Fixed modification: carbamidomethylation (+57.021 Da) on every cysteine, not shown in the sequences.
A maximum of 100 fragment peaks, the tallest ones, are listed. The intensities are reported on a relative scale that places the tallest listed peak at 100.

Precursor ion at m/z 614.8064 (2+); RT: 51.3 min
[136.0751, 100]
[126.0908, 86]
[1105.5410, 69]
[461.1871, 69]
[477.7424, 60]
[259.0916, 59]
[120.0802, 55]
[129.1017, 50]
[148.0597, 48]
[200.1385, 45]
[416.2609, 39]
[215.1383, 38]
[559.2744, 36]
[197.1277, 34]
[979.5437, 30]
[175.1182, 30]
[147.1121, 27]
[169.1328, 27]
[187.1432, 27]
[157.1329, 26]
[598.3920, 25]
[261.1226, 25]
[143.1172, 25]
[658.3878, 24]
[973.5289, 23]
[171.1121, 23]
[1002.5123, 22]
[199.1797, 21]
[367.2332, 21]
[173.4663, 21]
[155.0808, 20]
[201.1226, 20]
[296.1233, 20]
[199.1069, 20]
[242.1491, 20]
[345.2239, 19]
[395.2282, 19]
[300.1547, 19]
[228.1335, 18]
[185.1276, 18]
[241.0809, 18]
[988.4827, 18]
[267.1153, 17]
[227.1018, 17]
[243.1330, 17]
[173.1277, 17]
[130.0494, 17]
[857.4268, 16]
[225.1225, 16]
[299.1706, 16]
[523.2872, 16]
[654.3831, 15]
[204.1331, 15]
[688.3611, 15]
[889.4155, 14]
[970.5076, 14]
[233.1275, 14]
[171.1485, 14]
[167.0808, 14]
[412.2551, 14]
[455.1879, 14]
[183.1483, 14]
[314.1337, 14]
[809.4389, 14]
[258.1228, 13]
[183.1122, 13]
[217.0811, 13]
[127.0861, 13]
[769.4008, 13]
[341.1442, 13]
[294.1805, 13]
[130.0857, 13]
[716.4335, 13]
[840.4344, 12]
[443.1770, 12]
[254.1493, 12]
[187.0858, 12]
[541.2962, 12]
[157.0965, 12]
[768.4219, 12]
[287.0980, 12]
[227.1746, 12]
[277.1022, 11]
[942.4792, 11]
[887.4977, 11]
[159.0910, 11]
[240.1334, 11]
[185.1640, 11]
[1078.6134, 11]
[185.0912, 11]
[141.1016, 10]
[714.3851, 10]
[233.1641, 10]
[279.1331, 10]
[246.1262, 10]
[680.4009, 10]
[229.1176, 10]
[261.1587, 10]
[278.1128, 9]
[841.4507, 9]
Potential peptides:
* ELGLQLNPSEE (near certain)
Modifications: none
Calculated monoisotopic mass: 1227.5983 Da
Bond coverage: 7 of 10
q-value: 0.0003
Order taken from the database: E1-L2, L4-Q5, P8-S9
Ion assignments: y4 at 461.1871; y2-H2O at 259.0916; y1 at 148.0597; a2 at 215.1383; b4-H2O at 395.2282; b3 at 300.1547; b2 at 243.1330; y1-H2O at 130.0494; b2-H2O at 225.1225; b5-H2O at 523.2872; b6 at 654.3831; y4-H2O at 443.1770; b5 at 541.2962; b7 at 768.4219; y2 at 277.1022

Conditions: enzyme=trypsin. Spectra were acquired by HCD fragmentation; the instrument was Orbitrap Fusion.